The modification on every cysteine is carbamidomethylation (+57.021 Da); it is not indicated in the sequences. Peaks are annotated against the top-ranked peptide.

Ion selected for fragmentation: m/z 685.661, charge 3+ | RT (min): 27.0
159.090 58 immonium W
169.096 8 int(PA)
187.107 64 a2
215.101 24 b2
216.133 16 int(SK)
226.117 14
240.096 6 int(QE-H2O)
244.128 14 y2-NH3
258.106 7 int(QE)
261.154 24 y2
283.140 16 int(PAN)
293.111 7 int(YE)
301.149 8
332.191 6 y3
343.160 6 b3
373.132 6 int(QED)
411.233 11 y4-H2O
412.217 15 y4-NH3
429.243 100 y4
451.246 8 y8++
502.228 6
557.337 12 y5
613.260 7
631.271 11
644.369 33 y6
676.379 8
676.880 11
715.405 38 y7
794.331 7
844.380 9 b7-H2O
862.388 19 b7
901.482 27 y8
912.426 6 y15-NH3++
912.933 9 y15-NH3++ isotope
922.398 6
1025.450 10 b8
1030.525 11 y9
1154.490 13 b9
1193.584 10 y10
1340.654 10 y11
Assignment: AE(+14.02)QEDKFYEWASKPANK
Posterior probability: 90%
Alternative assignments: none
PTMs: methylation on E2; Molecular formula: C93H135N23O30; Monoisotopic mass: 2053.9745 Da; Intensity explained: 88%; Bond coverage: 12 of 16; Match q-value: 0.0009; Protein's organism: Flavobacterium johnsoniae; Observed mass: 2053.961 Da; Order not shown by the fragments: A1-E2, E4-K6, N16-K17

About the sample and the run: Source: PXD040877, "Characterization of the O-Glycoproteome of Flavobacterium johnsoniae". The sample comes from Flavobacterium johnsoniae UW101. Sample details: strain: UW101; material: soluble fraction; extract: SDS-PAGE gel bands, trypsin digest. Proteolytic enzyme: trypsin. Tandem mass spectra were obtained on Orbitrap Fusion Lumos.